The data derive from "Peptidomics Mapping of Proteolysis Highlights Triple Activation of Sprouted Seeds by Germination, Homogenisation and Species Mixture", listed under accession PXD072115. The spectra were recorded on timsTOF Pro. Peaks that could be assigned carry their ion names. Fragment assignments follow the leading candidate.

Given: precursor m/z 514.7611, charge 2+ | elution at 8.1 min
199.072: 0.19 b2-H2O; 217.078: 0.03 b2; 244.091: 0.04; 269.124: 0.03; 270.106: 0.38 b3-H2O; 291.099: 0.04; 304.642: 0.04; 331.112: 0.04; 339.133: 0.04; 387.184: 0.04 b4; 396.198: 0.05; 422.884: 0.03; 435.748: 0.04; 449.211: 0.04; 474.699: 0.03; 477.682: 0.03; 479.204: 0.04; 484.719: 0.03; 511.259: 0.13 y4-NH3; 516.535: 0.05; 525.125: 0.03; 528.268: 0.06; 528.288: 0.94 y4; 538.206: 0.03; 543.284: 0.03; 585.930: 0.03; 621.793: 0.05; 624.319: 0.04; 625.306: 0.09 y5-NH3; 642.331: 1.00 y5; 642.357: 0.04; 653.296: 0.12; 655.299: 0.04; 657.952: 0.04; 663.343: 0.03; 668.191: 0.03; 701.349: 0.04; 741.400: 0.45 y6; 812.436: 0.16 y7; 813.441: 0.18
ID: DTAVNPQQR
Conf.: very strong, 99%
Modifications: none; Elemental formula: C41H69N15O16; Monoisotopic mass: 1027.5047 Da; Matched intensity: 71%; Backbone bonds with an ion: 4 of 8; Source protein: P24 oleosin-like (LOC101492171, A0A1S2XSP2); Protein positions: 19-27; Species: Cicer arietinum; Precursor neutral mass: 1027.508 Da